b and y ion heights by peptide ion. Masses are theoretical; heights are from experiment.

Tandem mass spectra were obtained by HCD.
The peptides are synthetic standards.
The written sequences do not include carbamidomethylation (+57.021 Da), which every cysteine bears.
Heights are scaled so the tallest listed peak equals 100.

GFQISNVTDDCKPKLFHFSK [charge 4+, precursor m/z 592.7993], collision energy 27
147.113,13% <y1>
205.097,30% <b2>
234.145,6% <y2>
333.156,45% <b3>
381.213,6% <y3>
431.238,7% <y10+++>
446.240,5% <b4>
507.922,5% <y12+++>
533.272,10% <b5>
541.605,15% <y13+++>
568.619,19% <b15+++>
574.628,23% <y14+++>
612.642,15% <y15+++>
641.652,53% <y16+++>
646.353,13% <y10++>
679.347,53% <y17+++>
703.866,14% <y11++>
722.033,28% <y18+++>
741.362,8% <b19+++>
761.380,55% <y12++>
811.903,100% <y13++>
861.438,28% <y14++>
918.459,14% <y15++>
961.975,47% <y16++>
962.458,45% <b9>
1003.572,9% <y8>

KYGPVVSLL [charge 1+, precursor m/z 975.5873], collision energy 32
245.186,16% <y2>
292.166,11% <b2>
349.187,25% <b3>
431.286,14% <y4>
446.240,11% <b4>
545.308,54% <b5>
627.408,20% <y6>
644.377,100% <b6>
684.429,22% <y7>
731.409,44% <b7>
844.493,58% <b8>

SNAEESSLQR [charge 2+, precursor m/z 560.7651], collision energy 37
175.119,23% <y1>
202.082,100% <b2>
273.119,28% <b3>
295.666,1% <y5++>
303.178,13% <y2>
402.162,3% <b4>
416.262,10% <y3>
503.294,23% <y4>
531.205,1% <b5>
590.326,75% <y5>
719.368,88% <y6>
848.411,52% <y7>
919.448,53% <y8>
1033.491,1% <y9>

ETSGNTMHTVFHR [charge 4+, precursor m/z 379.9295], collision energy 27
175.119,75% <y1>
230.127,6% <y3++>
266.145,10% <y6+++>
312.178,59% <y2>
330.185,9% <y5++>
398.714,100% <y6++>
400.529,9% <y10+++>
459.246,99% <y3>
464.235,43% <y7++>
514.758,76% <y8++>
558.315,51% <y4>
571.780,59% <y9++>
600.291,89% <y10++>
643.807,12% <y11++>
659.362,100% <y5>
796.421,61% <y6>

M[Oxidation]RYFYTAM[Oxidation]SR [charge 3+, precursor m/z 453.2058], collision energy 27
175.119,7% <y1>
205.097,1% <y3++>
234.107,2% <b3++>
240.615,6% <y4++>
262.151,13% <y2>
291.139,10% <y5++>
304.144,4% <b2>
307.641,2% <b4++>
372.671,2% <y6++>
409.186,37% <y3>
439.697,6% <b6++>
467.207,23% <b3>
480.223,68% <y4>
581.271,80% <y5>
614.276,100% <b4>
744.334,11% <y6>
777.339,31% <b5>
878.387,3% <b6>
949.424,1% <b7>

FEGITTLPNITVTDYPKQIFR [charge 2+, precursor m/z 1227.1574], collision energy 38
175.119,6% <y1>
277.118,30% <b2>
322.187,4% <y2>
334.140,39% <b3>
435.271,4% <y3>
447.224,6% <b4>
563.330,6% <y4>
788.478,19% <y6>
951.541,100% <y7>
1066.567,8% <b19++>
1066.568,8% <y8>
1167.616,17% <y9>
1266.684,9% <y10>
1367.732,16% <y11>
1480.816,5% <y12>
1594.859,4% <y13>
1691.911,49% <y14>
1804.996,4% <y15>
1906.043,3% <y16>

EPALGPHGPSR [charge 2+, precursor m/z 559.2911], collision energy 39
175.119,24% <y1>
227.103,6% <b2>
262.151,2% <y2>
277.146,28% <y5++>
298.140,7% <b3>
325.672,12% <y6++>
354.183,27% <y7++>
359.204,15% <y3>
410.725,13% <y8++>
411.224,4% <b4>
416.225,73% <y4>
446.243,8% <y9++>
494.770,11% <y10++>
553.284,24% <y5>
650.337,50% <y6>
707.358,100% <y7>
820.442,25% <y8>
891.480,29% <y9>
988.532,2% <y10>

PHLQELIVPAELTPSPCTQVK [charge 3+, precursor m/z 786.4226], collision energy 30
147.113,2% <y1>
235.119,9% <b2>
348.203,3% <b3>
359.698,1% <b6++>
366.689,7% <y6++>
410.205,1% <y7++>
416.240,2% <b7++>
458.731,17% <y8++>
465.774,3% <b8++>
475.287,2% <y4>
476.262,3% <b4>
509.255,6% <y9++>
549.819,1% <b10++>
605.304,9% <b5>
614.340,5% <b11++>
635.318,2% <y5>
714.364,3% <y13++>
718.388,21% <b6>
721.406,3% <b13++>
732.371,31% <y6>
819.403,9% <y7>
831.472,36% <b7>
916.456,100% <y8>
930.541,78% <b8>
1017.503,20% <y9>
1098.631,4% <b10>
1130.587,4% <y10>
1130.604,4% <y20++>
1227.673,12% <b11>
1259.630,1% <y11>
1340.757,2% <b12>
1427.720,4% <y13>
1441.805,1% <b13>